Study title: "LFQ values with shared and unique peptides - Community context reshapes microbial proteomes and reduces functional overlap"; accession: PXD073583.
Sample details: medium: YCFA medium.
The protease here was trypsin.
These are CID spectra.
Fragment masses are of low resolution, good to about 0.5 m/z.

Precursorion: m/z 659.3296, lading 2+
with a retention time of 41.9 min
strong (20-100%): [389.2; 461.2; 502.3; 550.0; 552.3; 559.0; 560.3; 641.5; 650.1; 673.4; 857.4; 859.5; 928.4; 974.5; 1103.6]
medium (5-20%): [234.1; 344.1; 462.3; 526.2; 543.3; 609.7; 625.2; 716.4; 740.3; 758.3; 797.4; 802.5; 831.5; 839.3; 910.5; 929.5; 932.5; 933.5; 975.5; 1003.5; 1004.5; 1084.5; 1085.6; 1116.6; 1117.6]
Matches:
1. VDEN[Deamidated]GELVGGISK	0.99
Modified residues: deamidation on N4 | Chemical formula: C55H92N14O23 | Monoisotopic mass: 1316.6460 Da | Bonds covered: 8 of 12 | From protein: Aspartate--tRNA ligase (aspS, A0A1M6BWM7) | Position in protein: 354-366
Assigned peaks:
234.1,y(2)
344.1,b(3)
461.2,y(5)
462.3,y(5)+i
543.3,y(6)-17 or y(11)-18^2
552.3,y(11)^2
560.3,y(6)
650.1,precursor-18^2
673.4,y(7)
740.3,b(7)-18
758.3,b(7)
802.5,y(8)
839.3,b(8)-18
857.4,b(8)
859.5,y(9)
974.5,y(10)
975.5,y(10)+i
1084.5,b(11)
1103.6,y(11)